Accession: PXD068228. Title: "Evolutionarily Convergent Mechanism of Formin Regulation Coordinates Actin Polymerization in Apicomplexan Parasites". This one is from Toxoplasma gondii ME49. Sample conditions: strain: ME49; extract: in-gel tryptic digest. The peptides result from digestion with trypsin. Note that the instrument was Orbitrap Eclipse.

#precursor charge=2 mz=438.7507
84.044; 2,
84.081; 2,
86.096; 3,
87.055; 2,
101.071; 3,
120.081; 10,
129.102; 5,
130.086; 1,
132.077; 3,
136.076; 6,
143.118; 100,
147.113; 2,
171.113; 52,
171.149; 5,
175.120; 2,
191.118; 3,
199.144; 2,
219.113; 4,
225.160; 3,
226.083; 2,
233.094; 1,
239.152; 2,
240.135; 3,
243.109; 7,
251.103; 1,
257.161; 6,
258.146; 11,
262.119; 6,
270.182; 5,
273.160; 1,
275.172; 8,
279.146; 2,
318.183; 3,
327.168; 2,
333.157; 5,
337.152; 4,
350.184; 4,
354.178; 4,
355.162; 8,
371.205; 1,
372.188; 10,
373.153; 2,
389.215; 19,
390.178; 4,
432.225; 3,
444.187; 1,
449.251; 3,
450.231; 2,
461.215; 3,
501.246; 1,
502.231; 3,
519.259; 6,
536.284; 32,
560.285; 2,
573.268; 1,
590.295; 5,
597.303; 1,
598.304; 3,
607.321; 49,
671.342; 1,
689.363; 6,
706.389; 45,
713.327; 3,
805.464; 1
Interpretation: AVVAFNQK
How sure: firm, 99%
Modifications: none; Calculated monoisotopic mass: 875.4865 Da; Share of listed intensity explained: 85%; Backbone bonds with an ion: 7 of 7; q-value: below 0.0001
Peaks accounted for:
ion	m/z
imm. Q-NH3	84.04
imm. K-NH3	84.08
imm. N	87.06
imm. Q	101.07
imm. F	120.08
y1-H2O+	129.10
y1-NH3+	130.09
a2+	143.12
y1+	147.11
b2+	171.11
internal-VV-CO	171.15
internal-AF-CO	191.12
internal-VV	199.14
internal-AF	219.11
internal-NQ	243.11
y2-H2O+	257.16
y2-NH3+	258.15
internal-FN	262.12
b3+	270.18
y2+	275.17
internal-VAF	318.18
internal-AFN	333.16
y3-H2O+	371.21
y3-NH3+	372.19
y3+	389.22
internal-FNQ	390.18
internal-VAFN	432.23
internal-AFNQ	461.22
y4-NH3+	519.26
y4+	536.28
y5-NH3+	590.30
y5+	607.32
y6-NH3+	689.36
y6+	706.39
y7+	805.46